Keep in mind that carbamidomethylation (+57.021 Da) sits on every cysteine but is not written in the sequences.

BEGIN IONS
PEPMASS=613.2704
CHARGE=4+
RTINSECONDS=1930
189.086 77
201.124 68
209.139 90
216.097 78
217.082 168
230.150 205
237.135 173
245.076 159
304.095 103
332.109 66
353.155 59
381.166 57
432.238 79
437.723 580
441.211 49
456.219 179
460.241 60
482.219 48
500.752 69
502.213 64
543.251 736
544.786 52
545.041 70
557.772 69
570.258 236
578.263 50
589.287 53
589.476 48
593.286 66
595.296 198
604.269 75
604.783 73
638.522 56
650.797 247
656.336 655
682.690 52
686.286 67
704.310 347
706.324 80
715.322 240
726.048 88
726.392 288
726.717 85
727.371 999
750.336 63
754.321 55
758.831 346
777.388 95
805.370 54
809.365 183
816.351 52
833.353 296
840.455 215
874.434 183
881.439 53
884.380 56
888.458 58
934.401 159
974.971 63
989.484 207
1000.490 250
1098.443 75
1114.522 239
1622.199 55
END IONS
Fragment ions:
- 456.219: y4+
- 543.251: y5+
- 656.336: y6+
- 727.371: y7+
- 840.455: y8+
- 1000.490: y9+
- 500.752: y9++
- 1114.522: y10+
- 557.772: y10++
- 593.286: y11++
- 650.797: y12++
- 715.322: y13++
- 758.831: y14++
- 809.365: y15++
- 230.150: b2+
- 460.241: b4+
- 589.287: b5+
- 704.310: b6+
- 833.353: b7+
- 934.401: b8+
- 706.324: y13-H2O++
- 750.336: y14-NH3++
- 502.213: b9-H2O++
- 189.086: internal TS
- 201.124: internal LS
- 217.082: internal SE
- 245.076: internal ED
- 332.109: internal SED
Sequence: TKTEEDETSEDANCLALSGHDK
Estimated confidence: confident
Modified residues: only the fixed ones | Monoisotopic mass: 2449.0551 Da | Matched intensity: 63% | From protein: Poly(A) polymerase alpha (PAPOLA, P51003) | Observed mass: 2449.052 Da | Residues the ladder does not order: T1-K2, T3-E4, G19-K22

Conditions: The sample analysed here came from Homo sapiens. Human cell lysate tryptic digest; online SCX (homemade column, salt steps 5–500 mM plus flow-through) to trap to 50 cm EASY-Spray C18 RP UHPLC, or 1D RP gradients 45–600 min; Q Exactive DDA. The sample: material: cell lysate tryptic digest; method: 1D RP UHPLC-MS/MS, 90 min gradient. Digestion of the proteins employed trypsin. The technique used to fragment the peptides was HCD.